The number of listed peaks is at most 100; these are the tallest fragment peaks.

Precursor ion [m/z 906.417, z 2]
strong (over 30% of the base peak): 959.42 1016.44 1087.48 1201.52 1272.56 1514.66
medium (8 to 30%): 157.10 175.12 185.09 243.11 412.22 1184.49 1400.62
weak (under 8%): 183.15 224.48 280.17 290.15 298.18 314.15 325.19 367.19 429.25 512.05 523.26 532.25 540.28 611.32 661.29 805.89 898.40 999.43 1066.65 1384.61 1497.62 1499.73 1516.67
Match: SPINQANAGPSNENQDR, probability 0.99
Calculated monoisotopic mass: 1810.8194 Da | Share of listed intensity explained: 92% | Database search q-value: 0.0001 | Organism: Trichoplusia ni | Residues whose order the peaks leave open: S1-P2, P10-N12, N14-Q15
Fragment annotation: a(2) (157.10); y(1) (175.12); b(2) (185.09); int NQ (243.11); b(3)-H2O (280.17); y(2) (290.15); b(3) (298.18); int NQA (314.15); int PIN (325.19); b(4) (412.22); b(5)-NH3 (523.26); y(4) (532.25); b(5) (540.28); b(6) (611.32); y(5) (661.29); y(8) (959.42); y(9) (1016.44); y(10) (1087.48); y(11)-NH3 (1184.49); y(11) (1201.52); y(12) (1272.56); y(13) (1400.62); y(14)-NH3 (1497.62); y(14) (1514.66)

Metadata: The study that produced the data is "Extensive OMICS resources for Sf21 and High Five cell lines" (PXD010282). Organisms in this study: Spodoptera frugiperda and Trichoplusia ni. Conditions of this sample: strain: High Five; material: cells; extract: tryptic peptides, high pH reversed-phase prefractionated; method: MaxQuant Andromeda peak list, HCD FTMS. Digestion protease: trypsin. Fragment peaks have been charge-reduced to 1+ wherever their charge could be determined.